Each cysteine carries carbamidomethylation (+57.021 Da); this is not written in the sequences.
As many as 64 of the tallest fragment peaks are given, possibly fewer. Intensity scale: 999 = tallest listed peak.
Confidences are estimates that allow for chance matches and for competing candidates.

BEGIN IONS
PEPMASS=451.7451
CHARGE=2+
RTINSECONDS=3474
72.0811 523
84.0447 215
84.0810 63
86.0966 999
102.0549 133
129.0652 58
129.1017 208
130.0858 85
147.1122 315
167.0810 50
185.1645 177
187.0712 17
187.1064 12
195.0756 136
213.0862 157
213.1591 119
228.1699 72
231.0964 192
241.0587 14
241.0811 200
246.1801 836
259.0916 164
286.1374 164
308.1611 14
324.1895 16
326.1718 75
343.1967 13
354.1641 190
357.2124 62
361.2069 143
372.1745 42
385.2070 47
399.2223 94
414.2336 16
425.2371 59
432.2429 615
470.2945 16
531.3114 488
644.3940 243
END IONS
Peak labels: 147.1122 = y1 +K | 246.1801 = y2 +V | 361.2069 = y3 +D | 432.2429 = y4 +A | 531.3114 = y5 +V | 644.3940 = y6 +L | 259.0916 = b2 +EE | 372.1745 = b3 +L | 129.1017 = y1-H2O | 130.0858 = y1-NH3 | 228.1699 = y2-H2O | 343.1967 = y3-H2O | 414.2336 = y4-H2O | 241.0811 = b2-H2O | 354.1641 = b3-H2O | 102.0549 = a1 | 231.0964 = a2 | 185.1645 = int. LV-CO | 187.0712 = int. AD | 213.1591 = int. LV | 286.1374 = int. VAD | 385.2070 = int. VADV | 399.2223 = int. LVAD | 72.0811 = Imm-V | 84.0447 = Imm-E-H2O | 84.0810 = Imm-K-NH3 | 86.0966 = Imm-L/I
Possible peptides:
1. EELVADVK 99%
PTMs: none; Formula: C39H67N9O15; Calculated mass: 901.4757 Da; Explained intensity: 91%; Bond coverage: 6 of 7; Residues whose order the peaks leave open: none

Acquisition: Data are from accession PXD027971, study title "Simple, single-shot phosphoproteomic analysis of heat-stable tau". Species listed for the study: Macaca mulatta and Rattus norvegicus. Experimental condition: material: dorsolateral prefrontal cortex; time: 28.6 years of age; age group: aged; extract: heat-stable fraction, total lysate (unenriched). Peptides were generated by digestion with trypsin. MS used: Q Exactive.